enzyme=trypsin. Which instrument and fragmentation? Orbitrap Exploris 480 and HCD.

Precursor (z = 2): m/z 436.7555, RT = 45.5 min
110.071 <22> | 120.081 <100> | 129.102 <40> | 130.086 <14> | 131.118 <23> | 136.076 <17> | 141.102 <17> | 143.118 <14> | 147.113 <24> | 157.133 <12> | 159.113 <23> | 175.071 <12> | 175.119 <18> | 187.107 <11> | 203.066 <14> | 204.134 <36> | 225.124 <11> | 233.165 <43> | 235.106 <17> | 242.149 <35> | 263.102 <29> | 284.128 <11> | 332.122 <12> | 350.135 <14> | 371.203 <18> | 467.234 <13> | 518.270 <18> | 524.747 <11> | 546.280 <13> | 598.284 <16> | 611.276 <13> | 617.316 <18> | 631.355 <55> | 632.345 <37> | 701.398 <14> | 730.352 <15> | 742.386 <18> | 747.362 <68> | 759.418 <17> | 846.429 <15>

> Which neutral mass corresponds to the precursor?
871.496 Da, which is the difference m/z − 1.00728 multiplied by 2.

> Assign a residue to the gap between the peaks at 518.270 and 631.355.
The observed gap, 113.085, agrees with the residue mass of leucine or isoleucine (L/I), 113.084.

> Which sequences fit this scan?
- IQIFSHK: confident, 99%

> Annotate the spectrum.
ion	m/z
immonium H	110.071
immonium F	120.081
y1-H2O	129.102
y1-NH3	130.086
y1	147.113
b2-NH3	225.124
b2	242.149
y3	371.203
y4	518.270
y5	631.355
y6-NH3	742.386
y6	759.418

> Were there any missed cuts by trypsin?
None were missed.

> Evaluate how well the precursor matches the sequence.
From the calculated m/z, 436.7531, an error of +5.6 ppm follows.